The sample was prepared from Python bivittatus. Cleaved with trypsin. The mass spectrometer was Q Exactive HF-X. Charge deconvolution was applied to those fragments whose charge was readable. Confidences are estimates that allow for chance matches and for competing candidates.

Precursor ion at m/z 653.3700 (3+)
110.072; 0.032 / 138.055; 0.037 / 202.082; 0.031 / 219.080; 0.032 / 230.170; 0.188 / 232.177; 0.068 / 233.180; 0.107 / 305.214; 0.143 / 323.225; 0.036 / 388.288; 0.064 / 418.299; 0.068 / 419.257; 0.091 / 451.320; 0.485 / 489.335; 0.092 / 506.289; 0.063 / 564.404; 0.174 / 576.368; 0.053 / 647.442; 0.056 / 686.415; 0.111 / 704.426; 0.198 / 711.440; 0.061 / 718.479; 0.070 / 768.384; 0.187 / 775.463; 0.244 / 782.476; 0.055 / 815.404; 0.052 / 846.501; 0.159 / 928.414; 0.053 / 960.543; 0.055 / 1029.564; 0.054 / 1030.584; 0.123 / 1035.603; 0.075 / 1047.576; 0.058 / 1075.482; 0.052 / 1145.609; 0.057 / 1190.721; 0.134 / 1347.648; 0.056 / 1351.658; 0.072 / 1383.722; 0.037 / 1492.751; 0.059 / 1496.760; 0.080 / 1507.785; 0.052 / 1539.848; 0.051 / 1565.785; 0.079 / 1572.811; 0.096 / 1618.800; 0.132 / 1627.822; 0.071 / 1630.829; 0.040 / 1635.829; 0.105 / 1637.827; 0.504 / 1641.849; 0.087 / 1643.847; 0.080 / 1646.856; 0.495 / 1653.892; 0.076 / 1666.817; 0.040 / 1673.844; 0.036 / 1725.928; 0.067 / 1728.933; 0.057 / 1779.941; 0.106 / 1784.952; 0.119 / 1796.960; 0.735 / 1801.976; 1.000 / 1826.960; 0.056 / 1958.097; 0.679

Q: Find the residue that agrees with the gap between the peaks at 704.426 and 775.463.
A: The step is 71.037; alanine (A) has residue mass 71.037 and matches it.

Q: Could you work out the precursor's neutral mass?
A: By the relation M = (m/z − 1.00728) × 3, M is 1957.088 Da.

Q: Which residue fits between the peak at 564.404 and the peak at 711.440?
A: The observed gap, 147.036, agrees with the residue mass of methionine (M) with oxidation, 147.035.

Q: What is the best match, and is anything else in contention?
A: [+304.2071]-LASQAANSEAM[+15.9949]IK[+304.2071]
Est. probability: 0.99

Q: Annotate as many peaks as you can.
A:
1958.097	precursor
451.320	y1
775.463	b5
704.426	b4
564.404	y2
846.501	b6
305.214	tag ion
686.415	b4-H2O
489.335	b2
718.479	y4-CH4SO
418.299	b1
711.440	y3
1047.576	b8
647.442	y3-CH4SO
960.543	b7
782.476	y4
1029.564	b8-H2O
576.368	b3
1507.785	b12

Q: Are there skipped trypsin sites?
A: Zero missed sites.

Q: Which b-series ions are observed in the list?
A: b1, b2, b3, b4, b5, b6, b7, b8 and b12.

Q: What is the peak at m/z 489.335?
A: m/z 489.335 corresponds to b2, i.e. the first 2 residues (LA), charge 1+.

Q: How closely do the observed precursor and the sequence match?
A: Error +4.2 ppm vs. calculated m/z 653.3673.